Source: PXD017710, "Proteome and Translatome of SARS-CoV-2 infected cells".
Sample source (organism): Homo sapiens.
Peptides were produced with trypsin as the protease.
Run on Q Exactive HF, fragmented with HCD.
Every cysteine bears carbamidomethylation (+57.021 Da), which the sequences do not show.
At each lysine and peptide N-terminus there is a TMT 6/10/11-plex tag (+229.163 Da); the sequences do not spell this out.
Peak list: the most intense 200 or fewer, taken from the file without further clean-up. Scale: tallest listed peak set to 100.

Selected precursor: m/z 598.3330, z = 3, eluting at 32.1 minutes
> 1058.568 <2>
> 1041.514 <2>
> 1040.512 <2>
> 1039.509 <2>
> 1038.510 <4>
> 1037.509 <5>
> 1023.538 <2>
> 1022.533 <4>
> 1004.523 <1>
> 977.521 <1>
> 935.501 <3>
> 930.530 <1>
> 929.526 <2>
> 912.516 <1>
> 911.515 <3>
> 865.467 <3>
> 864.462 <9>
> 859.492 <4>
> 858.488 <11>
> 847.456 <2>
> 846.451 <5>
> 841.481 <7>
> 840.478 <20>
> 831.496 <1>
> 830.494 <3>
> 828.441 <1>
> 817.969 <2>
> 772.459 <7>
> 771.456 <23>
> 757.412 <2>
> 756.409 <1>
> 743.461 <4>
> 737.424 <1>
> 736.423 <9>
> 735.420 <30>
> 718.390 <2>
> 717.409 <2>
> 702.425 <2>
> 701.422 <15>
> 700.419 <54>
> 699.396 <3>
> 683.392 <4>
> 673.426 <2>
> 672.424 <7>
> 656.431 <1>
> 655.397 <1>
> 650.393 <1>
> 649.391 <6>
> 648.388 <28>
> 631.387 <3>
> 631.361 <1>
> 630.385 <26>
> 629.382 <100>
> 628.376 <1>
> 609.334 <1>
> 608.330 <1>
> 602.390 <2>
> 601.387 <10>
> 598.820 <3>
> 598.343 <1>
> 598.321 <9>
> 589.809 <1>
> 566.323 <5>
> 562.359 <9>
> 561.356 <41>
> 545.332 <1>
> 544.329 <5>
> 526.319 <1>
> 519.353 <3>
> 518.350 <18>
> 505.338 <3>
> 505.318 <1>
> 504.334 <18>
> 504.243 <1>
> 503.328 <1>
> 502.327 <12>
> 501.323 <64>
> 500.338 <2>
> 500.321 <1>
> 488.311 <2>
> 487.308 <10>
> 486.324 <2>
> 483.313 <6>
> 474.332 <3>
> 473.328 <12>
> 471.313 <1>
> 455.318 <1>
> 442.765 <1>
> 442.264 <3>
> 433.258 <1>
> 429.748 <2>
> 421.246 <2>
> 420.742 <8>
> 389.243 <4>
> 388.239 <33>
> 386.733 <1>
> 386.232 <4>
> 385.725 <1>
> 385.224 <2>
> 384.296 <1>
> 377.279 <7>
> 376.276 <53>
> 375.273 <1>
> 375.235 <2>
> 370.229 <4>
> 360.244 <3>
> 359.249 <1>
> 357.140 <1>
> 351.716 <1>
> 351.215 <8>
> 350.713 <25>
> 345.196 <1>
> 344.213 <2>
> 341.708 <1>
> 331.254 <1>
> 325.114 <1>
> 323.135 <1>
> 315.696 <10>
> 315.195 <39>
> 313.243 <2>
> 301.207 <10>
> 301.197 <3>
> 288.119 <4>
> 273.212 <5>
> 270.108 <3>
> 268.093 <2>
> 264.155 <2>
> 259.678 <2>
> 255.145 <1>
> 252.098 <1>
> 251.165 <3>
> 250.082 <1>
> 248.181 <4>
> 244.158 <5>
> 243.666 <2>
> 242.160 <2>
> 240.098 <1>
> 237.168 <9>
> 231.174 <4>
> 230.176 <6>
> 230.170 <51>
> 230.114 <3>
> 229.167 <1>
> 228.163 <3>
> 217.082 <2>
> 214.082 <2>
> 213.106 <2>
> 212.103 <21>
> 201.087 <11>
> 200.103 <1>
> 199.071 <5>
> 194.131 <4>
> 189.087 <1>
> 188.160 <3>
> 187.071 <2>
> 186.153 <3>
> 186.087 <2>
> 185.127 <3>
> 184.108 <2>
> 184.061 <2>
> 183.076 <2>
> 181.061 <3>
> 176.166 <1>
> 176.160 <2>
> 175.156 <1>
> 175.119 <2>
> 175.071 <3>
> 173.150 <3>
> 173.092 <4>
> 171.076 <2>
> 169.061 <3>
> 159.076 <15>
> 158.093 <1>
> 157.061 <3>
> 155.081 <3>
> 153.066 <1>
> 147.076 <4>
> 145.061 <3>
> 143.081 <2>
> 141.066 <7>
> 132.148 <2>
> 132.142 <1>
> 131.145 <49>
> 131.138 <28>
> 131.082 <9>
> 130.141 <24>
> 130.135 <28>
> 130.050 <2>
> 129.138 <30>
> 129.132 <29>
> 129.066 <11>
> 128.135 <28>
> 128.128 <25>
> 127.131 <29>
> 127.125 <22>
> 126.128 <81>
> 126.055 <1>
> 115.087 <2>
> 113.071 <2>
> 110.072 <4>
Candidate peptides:
#1 ASIQAASAESSGQK, 99%
Calculated mass: 1791.9732 Da
Error: +2.2 ppm
Matched intensity: 81%
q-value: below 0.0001
Stretches of unproven order: none
Fragment annotation:
b4 629.382
reporter 126.128
b3 501.323
b5 700.419
y1 376.276
intact tag 230.170
reporter 131.145
y3 561.356
b2 388.239
y5 735.420
reporter 129.138
reporter 129.132
reporter 127.131
reporter 131.138
reporter 130.135
reporter 128.135
y4 648.388
b4+i 630.385
reporter 128.128
reporter 130.141
b6 771.456
reporter 127.125
int(AAS-H2O) 212.103
b7-H2O 840.478
y2 504.334
b5+i 701.422
int(AS) 159.076
b3+i 502.327
a3 473.328
b7 858.488
int(AE) 201.087
y2-NH3 487.308
a4 601.387
b1 301.207
y3+i 562.359
int(AS-CO) 131.082
y5+i 736.423
y6 864.462
b6+i 772.459
y1+i 377.279
b7-H2O+i 841.481
a5 672.424
int(AS-H2O) 141.066
y4+i 649.391
b3-H2O 483.313
y3-NH3 544.329
a1 273.212
int(ES-H2O) 199.071
y2-NH3^2 244.158
y6-H2O 846.451
b7+i 859.492
b2+i 389.243
int(SAE) 288.119
b2-H2O 370.229
intact tag+i 231.174
a6 743.461
b5-NH3 683.392
y8 1022.533
int(AE-CO) 173.092
int(SS-CO) 147.076
a7 830.494
int(SAE-H2O) 270.108
int(SS) 175.071
b4+2i 631.387
b8-H2O 911.515
y7 935.501
a2 360.244
int(AAS) 230.114
int(SS-H2O) 157.061
a3+i 474.332
y6+i 865.467
int(SG) 145.061
y2+i 505.338
y5-H2O 717.409
int(AA-CO) 115.087
b8 929.526
reporter+i 132.148
y2-H2O 486.324
y5-NH3 718.390
int(GQ) 186.087
b5+2i 702.425
a5+i 673.426
int(ES) 217.082
a4+i 602.390
int(AE-H2O) 183.076
int(AAS-H2O)+i 213.106
int(AA) 143.081
y8+i 1023.538
y2-NH3+i 488.311
y6-H2O+i 847.456
b9 1058.568
b3+2i 503.328
y1-NH3 359.249
b8+i 930.530
int(QA) 200.103
y8-H2O 1004.523
y4-NH3 631.361
int(GQ-CO) 158.093
y4+2i 650.393
b8-H2O+i 912.516
reporter+i 132.142
y3-NH3+i 545.332
int(ES-CO) 189.087
y5+2i 737.424
a7+i 831.496